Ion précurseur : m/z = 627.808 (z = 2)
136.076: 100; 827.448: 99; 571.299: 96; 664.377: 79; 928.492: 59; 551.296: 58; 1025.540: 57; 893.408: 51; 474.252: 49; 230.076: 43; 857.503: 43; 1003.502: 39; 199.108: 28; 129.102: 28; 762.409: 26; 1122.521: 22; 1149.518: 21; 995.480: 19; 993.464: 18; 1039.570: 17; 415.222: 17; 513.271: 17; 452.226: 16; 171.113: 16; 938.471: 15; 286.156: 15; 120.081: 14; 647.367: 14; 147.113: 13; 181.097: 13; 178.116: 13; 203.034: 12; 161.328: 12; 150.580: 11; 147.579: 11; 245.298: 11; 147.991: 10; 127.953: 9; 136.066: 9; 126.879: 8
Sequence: DNPTYLVYNR
Confidence: 99%
Runners-up: none close
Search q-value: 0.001 | Taxon: Trichoplusia ni | Observed mass: 1253.601 Da
Peaks accounted for: 136.076 [imm(Y)], 171.113 [internal PT-CO], 181.097 [internal PT-H2O], 199.108 [internal PT], 230.076 [b_2], 452.226 [y_3], 513.271 [y_8(2+)], 551.296 [y_4], 664.377 [y_5], 827.448 [y_6], 928.492 [y_7], 1025.540 [y_8]

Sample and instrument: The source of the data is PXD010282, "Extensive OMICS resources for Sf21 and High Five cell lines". Species listed for the study: Spodoptera frugiperda and Trichoplusia ni. Sample details: strain: High Five; material: cells; extract: tryptic peptides, high pH reversed-phase prefractionated; method: MaxQuant Andromeda peak list, HCD FTMS. Proteins were subjected to digestion with trypsin. Multiply charged fragments may be listed at their singly charged m/z, since the data were charge-deconvoluted.